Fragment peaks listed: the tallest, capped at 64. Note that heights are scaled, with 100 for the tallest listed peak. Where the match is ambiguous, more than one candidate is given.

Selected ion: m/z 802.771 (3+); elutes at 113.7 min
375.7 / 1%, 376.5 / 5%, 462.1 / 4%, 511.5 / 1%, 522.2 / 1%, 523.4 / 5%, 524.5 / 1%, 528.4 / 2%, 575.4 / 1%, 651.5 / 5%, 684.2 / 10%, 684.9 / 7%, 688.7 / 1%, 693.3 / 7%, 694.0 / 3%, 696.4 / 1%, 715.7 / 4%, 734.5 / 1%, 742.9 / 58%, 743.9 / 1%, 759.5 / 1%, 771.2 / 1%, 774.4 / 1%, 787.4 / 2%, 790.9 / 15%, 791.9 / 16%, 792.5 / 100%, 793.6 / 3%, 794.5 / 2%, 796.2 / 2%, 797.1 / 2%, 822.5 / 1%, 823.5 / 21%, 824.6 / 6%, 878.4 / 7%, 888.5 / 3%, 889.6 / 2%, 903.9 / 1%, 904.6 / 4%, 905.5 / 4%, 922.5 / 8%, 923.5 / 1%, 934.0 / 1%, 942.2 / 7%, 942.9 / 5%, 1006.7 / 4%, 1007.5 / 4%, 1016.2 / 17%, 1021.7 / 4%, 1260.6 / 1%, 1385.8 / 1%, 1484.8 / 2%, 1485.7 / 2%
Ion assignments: [(376.5, "y1"), (523.4, "y2"), (651.5, "y3"), (823.5, "y5"), (922.5, "y6"), (462.1, "y6^2+"), (1021.7, "y7"), (528.4, "b3"), (1385.8, "b12"), (693.3, "b12^2+"), (1484.8, "b13"), (742.9, "b13^2+"), (792.5, "b14^2+"), (878.4, "b16^2+"), (1016.2, "b18^2+"), (904.6, "y6-H2O"), (905.5, "y6-NH3"), (684.2, "b12-H2O^2+"), (524.5, "y2 iso1"), (824.6, "y5 iso1"), (923.5, "y6 iso1"), (1485.7, "b13 iso1")]
Suggested sequence: [TMT6plex]-IGQPAPDFSATAVVN[Deamidated]GQFK[TMT6plex] [0.85] / another sequence or form [0.15]
Mods: a TMT 6/10/11-plex tag on the N-terminus, deamidation on N15 and a TMT 6/10/11-plex tag on K19
Bond coverage: 7 of 18
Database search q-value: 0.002
Organism: Sparus aurata
Precursor neutral mass: 2405.291 Da

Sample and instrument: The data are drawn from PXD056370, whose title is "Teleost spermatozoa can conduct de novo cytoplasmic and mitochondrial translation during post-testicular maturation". Sample source (organism): Sparus aurata. Protein cleavage by trypsin. The peptide ions were fragmented by CID. Low-resolution MS/MS; allow 0.5 m/z on fragment masses.